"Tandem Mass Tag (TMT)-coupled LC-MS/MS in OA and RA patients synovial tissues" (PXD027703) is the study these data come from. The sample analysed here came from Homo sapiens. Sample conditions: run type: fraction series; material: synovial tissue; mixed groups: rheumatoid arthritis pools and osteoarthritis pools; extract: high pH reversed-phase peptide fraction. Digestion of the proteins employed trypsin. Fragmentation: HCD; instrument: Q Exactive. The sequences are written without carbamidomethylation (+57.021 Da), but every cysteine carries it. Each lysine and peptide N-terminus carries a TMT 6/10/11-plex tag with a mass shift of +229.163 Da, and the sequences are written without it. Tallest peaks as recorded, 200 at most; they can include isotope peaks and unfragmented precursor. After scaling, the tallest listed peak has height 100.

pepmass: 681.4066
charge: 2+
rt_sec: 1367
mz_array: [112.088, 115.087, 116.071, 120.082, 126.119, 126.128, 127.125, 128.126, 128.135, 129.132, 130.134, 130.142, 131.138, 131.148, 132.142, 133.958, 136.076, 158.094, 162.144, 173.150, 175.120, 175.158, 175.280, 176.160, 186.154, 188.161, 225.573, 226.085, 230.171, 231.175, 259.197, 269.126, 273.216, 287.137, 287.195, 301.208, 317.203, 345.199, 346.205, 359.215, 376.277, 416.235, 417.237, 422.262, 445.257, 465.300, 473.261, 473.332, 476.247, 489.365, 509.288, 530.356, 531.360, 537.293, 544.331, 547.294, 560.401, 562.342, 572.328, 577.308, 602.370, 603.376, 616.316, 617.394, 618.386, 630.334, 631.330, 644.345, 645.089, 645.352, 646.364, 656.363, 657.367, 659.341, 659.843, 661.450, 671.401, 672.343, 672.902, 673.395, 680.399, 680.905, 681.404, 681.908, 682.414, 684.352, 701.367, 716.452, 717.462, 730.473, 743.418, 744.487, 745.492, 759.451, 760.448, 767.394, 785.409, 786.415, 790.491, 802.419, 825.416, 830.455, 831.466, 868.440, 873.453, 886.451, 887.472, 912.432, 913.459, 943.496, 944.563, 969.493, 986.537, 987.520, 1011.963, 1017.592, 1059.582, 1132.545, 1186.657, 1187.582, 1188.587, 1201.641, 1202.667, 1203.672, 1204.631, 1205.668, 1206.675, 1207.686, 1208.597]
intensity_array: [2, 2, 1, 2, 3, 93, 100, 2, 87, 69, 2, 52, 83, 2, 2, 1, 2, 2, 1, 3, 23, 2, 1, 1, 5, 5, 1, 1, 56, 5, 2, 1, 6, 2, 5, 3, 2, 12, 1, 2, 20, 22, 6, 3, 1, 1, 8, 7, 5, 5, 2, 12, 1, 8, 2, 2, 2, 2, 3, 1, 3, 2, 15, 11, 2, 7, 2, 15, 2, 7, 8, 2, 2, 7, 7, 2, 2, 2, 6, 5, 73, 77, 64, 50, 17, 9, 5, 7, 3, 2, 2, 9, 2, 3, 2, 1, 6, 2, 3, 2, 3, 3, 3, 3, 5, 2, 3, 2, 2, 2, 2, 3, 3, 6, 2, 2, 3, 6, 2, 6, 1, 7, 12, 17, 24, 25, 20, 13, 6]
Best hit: DQVETALK
Probability: 0.99
Runners-up: n/a
Calculated monoisotopic mass: 1360.7968 Da
Backbone bonds with an ion: 7 of 7
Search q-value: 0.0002
Assignments: 127.125 is reporter ion, 126.128 is reporter ion, 128.135 is reporter ion, 131.138 is reporter ion, 129.132 is reporter ion, 230.171 is intact tag, 130.142 is reporter ion, 376.277 is y1, 345.199 is b1, 684.352 is b4-17, 473.261 is b2, 672.902 is precursor-17^2, 873.453 is b6, 231.175 is intact tag isotope, 701.367 is b4, 489.365 is y2, 126.119 is reporter ion, 986.537 is b7, 572.328 is b3, 790.491 is y5, 661.450 is y4, 131.148 is reporter ion, 130.134 is reporter ion, 132.142 is reporter ion isotope, 802.419 is b5, 128.126 is reporter ion, 560.401 is y3, 544.331 is a3, 317.203 is a1, 346.205 is b1 isotope, 445.257 is a2